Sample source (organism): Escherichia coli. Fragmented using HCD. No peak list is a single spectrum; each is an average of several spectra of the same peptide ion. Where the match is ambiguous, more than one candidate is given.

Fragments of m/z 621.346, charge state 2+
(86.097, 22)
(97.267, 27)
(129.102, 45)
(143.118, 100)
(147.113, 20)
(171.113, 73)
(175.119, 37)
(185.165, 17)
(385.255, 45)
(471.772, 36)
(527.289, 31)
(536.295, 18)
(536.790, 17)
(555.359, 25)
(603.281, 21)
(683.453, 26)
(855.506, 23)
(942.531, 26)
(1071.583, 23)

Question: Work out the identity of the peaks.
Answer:
mz,ion
143.118,a(2)
171.113,b(2)
385.255,y(3)
175.119,y(1)
471.772,y(8)++
527.289,y(9)-H2O++
942.531,y(8)
683.453,y(5)
555.359,y(4)
855.506,y(7)
1071.583,y(9)
86.097,immonium L/I
536.295,y(9)++
536.790,y(9)++ isotope

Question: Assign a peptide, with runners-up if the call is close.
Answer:
  AVESGDKK[+42.0106]PLR: 95%